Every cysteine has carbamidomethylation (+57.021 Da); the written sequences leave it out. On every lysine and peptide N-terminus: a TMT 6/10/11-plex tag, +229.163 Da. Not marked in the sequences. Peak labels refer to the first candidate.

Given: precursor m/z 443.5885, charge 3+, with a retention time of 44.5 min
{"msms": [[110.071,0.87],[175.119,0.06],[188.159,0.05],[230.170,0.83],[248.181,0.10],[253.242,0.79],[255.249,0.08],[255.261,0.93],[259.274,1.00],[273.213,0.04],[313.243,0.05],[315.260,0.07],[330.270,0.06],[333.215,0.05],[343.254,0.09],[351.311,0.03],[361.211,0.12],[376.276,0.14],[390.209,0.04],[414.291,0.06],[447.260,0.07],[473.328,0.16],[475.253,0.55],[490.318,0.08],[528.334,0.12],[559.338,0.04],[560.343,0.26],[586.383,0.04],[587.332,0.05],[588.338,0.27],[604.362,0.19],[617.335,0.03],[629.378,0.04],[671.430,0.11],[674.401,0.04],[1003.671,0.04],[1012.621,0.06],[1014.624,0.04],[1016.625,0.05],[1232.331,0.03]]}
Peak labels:
mz,ion
376.276,y1 +K
490.318,y2 +N
604.362,y3 +N
361.211,b1 +M
475.253,b2 +N
588.338,b3 +L
587.332,y3-NH3
333.215,a1
447.260,a2
560.343,a3
110.071,imm(H)
230.170,whole tag
Peptide call: MNLHNNK
ID confidence: 99%
Next best: -
Elemental formula: C51[13C]8H99N15[15N]2O15S
Precursor mass error: +0.0 ppm
Share of listed intensity explained: 45%
Backbone bonds with an ion: 6 of 6
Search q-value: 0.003
Stretches of unproven order: none

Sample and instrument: This one is from Mytilus galloprovincialis. The digest was prepared with trypsin. The measurements were made on LTQ Orbitrap Elite.